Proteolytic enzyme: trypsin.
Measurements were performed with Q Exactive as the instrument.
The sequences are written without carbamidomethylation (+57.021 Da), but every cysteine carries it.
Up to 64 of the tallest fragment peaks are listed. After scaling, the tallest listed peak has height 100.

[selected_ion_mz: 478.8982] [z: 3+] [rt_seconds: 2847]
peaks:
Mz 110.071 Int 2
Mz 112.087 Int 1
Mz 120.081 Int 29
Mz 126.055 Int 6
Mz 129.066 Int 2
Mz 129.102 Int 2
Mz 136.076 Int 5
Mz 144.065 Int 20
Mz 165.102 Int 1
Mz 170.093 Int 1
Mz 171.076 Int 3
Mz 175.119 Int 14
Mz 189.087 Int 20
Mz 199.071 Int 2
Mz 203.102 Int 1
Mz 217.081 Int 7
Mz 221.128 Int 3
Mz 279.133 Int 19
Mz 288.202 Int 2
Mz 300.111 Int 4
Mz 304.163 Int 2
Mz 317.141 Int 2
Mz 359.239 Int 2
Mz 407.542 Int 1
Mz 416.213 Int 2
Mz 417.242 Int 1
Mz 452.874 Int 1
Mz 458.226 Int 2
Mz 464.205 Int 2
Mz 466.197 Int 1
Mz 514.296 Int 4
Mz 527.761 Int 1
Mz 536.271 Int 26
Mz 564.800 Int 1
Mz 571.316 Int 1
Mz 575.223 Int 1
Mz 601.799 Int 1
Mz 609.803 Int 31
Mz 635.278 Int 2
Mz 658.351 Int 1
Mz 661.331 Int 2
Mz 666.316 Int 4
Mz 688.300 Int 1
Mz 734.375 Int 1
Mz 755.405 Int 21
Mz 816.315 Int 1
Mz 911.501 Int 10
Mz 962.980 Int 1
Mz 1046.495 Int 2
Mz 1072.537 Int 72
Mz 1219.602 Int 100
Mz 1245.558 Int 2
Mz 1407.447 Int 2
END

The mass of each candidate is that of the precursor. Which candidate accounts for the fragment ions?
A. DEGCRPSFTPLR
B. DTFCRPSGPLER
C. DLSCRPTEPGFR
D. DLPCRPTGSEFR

B, peptide DTFCRPSGPLER. Series b and y, matched ions: 2 for A, 11 for B, 1 for C and 1 for D.

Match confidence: 0.99
Annotation: 175.119 y1; 304.163 y2; 417.242 y3; 514.296 y4; 571.316 y5; 658.351 y6; 755.405 y7; 911.501 y8; 536.271 y9²⁺; 609.803 y10²⁺; 217.081 b2; 527.761 y9-NH3²⁺; 199.071 b2-H2O; 189.087 a2; 464.205 int. FCR; 112.087 imm(R-NH3); 120.081 imm(F)